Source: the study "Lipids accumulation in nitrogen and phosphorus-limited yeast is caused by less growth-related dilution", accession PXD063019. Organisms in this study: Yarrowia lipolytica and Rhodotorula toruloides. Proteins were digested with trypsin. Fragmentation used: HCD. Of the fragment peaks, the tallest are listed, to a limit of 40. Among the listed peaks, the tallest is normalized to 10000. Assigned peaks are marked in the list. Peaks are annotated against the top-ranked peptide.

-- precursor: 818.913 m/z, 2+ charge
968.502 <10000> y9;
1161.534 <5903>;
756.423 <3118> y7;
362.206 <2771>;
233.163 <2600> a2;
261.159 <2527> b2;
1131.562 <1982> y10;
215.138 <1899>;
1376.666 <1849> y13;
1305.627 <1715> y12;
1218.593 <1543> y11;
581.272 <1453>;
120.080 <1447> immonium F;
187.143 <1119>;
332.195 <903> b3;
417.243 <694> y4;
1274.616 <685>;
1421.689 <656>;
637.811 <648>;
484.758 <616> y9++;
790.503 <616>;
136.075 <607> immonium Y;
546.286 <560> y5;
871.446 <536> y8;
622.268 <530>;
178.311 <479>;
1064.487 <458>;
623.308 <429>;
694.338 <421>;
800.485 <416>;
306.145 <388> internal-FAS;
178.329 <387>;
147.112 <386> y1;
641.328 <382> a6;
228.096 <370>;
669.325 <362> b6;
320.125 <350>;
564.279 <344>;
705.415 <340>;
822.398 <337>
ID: LFASSYPDPIEAAQK (prob. 0.99)
Molecular formula: C75H113N17O24; Intensity explained: 61%